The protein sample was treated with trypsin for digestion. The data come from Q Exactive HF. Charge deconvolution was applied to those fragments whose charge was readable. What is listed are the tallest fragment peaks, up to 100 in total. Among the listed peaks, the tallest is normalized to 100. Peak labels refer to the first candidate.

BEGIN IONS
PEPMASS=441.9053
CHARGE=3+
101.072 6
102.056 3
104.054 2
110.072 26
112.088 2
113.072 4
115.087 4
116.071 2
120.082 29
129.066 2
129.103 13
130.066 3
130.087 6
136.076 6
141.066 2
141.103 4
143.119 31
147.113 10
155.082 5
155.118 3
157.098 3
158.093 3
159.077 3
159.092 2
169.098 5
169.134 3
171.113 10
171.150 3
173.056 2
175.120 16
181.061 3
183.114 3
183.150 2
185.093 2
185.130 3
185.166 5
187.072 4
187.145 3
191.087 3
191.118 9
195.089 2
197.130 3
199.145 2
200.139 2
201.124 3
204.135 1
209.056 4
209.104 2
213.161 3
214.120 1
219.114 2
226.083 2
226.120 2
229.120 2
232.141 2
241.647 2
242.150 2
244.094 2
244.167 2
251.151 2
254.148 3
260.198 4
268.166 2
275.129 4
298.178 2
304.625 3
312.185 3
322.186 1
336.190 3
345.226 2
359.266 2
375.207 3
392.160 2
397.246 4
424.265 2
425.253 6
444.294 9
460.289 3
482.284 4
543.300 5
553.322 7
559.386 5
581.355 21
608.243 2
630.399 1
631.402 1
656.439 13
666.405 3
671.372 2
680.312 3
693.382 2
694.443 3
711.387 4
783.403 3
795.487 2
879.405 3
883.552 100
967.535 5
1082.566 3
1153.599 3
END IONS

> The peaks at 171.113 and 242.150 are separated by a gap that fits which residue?
The gap comes to 71.037. The residue that fits is alanine (A), residue mass 71.037.

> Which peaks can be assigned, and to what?
175.120: y(1) +R, 444.294: y(4) +GVI, 581.355: y(5) +H, 694.443: y(6) +I, 795.487: y(7) +T, 967.535: y(9) +GD, 1082.566: y(10) +D, 1153.599: y(11) +A, 171.113: b(2) +AV, 242.150: b(3) +A, 158.093: y(1)-NH3, 143.119: a(2), 244.094: ADG internal, 110.072: Imm-H, 112.088: Imm-R-NH3

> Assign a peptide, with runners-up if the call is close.
AVADGDTIHGVIR
Match confidence: 99%